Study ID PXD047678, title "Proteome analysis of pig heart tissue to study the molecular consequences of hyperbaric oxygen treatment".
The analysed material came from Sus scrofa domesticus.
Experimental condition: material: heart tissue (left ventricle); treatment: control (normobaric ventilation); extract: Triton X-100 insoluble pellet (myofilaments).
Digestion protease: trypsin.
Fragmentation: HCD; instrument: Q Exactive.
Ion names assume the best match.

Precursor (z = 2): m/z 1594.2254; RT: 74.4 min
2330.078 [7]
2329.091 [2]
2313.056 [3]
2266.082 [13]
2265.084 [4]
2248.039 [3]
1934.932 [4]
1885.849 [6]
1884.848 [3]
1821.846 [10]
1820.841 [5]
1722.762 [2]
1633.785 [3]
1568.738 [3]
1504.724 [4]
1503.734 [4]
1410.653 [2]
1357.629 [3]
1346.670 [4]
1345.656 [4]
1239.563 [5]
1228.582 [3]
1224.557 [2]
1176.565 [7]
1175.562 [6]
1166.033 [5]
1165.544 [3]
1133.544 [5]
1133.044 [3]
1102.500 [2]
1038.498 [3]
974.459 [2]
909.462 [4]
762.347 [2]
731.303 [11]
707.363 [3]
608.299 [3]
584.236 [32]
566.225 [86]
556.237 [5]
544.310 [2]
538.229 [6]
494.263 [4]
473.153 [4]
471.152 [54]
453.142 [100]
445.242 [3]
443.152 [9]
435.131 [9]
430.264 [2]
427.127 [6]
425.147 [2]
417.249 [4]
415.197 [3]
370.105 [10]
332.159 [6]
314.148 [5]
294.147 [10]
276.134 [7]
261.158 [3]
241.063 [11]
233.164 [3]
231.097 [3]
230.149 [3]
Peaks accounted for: 294.147 = y2 +M(+15.99)K, 494.263 = y4 +SI, 608.299 = y5 +N, 1102.500 = y9, 1239.563 = y10 +H, 1884.848 = y17, 2329.091 = y21, 241.063 = b2 +C(+39.99)P, 370.105 = b3 +E, 471.152 = b4 +T, 584.236 = b5 +L, 731.303 = b6 +F, 230.149 = y2-CH4SO, 430.264 = y4-CH4SO, 544.310 = y5-CH4SO, 909.462 = y8-CH4SO, 1038.498 = y9-CH4SO, 1175.562 = y10-CH4SO, 1503.734 = y14-CH4SO, 1820.841 = y17-CH4SO, 2265.084 = y21-CH4SO, 453.142 = b4-H2O, 566.225 = b5-H2O, 556.237 = a5, 231.097 = ET internal, 233.164 = LF-CO internal, 261.158 = LF internal, 276.134 = FQ internal, 314.148 = PSF-H2O internal, 332.159 = PSF internal, 445.242 = PSFI internal, 1176.565 = y10-CH4SO isotope, 1504.724 = y14-CH4SO isotope, 1821.846 = y17-CH4SO isotope
Hits:
  C(+39.99)PETLFQPSFIGMESAGIHETTYNSIM(+15.99)K (prob. 0.40)
Observed mass: 3186.436 Da